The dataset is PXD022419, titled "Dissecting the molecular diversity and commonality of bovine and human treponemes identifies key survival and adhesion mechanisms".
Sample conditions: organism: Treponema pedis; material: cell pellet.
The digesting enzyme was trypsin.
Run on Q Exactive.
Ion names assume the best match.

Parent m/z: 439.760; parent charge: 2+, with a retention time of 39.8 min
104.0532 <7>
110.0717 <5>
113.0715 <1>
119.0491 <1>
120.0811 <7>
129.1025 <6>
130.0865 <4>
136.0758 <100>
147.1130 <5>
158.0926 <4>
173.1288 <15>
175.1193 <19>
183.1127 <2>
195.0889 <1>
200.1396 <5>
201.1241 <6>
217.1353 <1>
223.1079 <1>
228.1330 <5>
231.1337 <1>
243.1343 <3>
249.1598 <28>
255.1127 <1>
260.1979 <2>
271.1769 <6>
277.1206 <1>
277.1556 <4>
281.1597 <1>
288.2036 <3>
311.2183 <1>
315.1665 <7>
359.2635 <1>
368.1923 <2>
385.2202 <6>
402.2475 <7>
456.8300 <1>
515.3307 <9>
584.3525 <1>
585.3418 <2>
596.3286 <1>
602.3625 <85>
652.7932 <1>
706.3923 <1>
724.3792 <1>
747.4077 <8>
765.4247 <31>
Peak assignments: y1 (175.1193); y2 (288.2036); y3 (402.2475); y4 (515.3307); y5 (602.3625); y6 (765.4247); b2 (277.1556); y1-NH3 (158.0926); y2-NH3 (271.1769); y3-NH3 (385.2202); y5-H2O (584.3525); y5-NH3 (585.3418); a2 (249.1598); internal SL-CO (173.1288); internal SL-H2O (183.1127); internal LN-CO (200.1396); internal SL (201.1241); internal LN (228.1330); internal SLN (315.1665); immonium Y (136.0758)
Best hit: LYSLNLR [likely, 70%]; alternatively IYSLNIR [unlikely, 25%]
The sequence fits with Ile and with Leu.